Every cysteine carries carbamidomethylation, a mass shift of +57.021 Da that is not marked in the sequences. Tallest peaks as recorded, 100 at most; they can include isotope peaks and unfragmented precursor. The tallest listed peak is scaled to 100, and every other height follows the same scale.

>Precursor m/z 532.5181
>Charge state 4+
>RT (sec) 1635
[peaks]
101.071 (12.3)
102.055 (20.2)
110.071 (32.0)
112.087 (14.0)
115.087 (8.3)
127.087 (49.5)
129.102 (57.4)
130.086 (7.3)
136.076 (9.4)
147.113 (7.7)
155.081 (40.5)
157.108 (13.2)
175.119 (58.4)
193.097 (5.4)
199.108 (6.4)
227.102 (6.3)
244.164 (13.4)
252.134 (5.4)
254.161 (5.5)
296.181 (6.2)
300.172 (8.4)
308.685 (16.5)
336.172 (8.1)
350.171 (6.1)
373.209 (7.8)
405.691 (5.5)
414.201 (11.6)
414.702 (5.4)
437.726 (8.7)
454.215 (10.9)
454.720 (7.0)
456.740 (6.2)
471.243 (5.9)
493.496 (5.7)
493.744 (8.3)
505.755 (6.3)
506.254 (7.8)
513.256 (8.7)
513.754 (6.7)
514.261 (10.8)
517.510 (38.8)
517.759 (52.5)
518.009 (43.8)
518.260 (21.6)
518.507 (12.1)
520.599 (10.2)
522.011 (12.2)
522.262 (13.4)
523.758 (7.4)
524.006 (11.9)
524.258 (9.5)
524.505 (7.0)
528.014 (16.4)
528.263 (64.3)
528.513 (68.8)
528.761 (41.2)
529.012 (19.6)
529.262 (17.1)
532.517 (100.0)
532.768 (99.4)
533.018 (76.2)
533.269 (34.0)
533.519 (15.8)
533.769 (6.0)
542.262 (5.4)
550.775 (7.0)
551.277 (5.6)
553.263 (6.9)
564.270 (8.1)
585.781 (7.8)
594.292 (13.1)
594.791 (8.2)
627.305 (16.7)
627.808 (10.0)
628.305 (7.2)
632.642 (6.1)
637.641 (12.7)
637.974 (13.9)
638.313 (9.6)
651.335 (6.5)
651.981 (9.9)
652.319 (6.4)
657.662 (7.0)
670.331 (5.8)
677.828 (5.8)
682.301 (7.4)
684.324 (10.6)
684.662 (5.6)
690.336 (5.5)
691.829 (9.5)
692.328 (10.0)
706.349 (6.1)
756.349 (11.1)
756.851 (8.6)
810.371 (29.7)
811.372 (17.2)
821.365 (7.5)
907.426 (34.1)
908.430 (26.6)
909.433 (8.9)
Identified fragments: 175.119: y1 +R | 244.164: y3++ +RR | 308.685: y4++ +E | 373.209: y5++ +E | 437.726: y6++ +E | 550.775: y8++ +PE | 594.292: y9++ +S | 493.496: y15++++ | 157.108: b2++ +RR | 350.171: b5++ +PCE | 414.201: b6++ +Q | 514.261: b8++ +IS | 627.305: b10++ +PE | 691.829: b11++ +E | 756.349: b12++ +E | 300.172: y4-NH3++ | 542.262: y8-NH3++ | 585.781: y9-NH3++ | 706.349: y11-NH3++ | 296.181: b2-NH3 | 553.263: b4-NH3 | 682.301: b5-NH3 | 810.371: b6-NH3 | 405.691: b6-NH3++ | 528.014: precursor-H2O++++ | 528.263: precursor-NH3++++ | 532.517: precursor++++ | 101.071: Q immonium | 102.055: E immonium | 112.087: R-NH3 immonium | 414.702: b6++ isotope | 493.744: y15++++ isotope | 528.513: precursor-NH3++++ isotope | 528.761: precursor-NH3++++ 2nd isotope | 529.012: precursor-NH3++++ 3rd isotope | 532.768: precursor++++ isotope | 533.018: precursor++++ 2nd isotope | 533.269: precursor++++ 3rd isotope | 551.277: y8++ isotope | 594.791: y9++ isotope | 627.808: b10++ isotope | 628.305: b10++ 2nd isotope | 692.328: b11++ isotope | 756.851: b12++ isotope | 811.372: b6-NH3 isotope
Match: RRPCEQISPEEEERRR, probability 99%
Modifications: only the fixed ones
Molecular formula: C84H143N33O30S
Error: +1.6 ppm
Share of listed intensity explained: 55%
Bond coverage: 11 of 15
Source protein: Fos-related antigen 1 (FOSL1, P15407)
Species: Homo sapiens
Order not shown by the fragments: P3-E5, P9-E10

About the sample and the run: Species: Homo sapiens. Protease: trypsin. The method of fragmentation was HCD.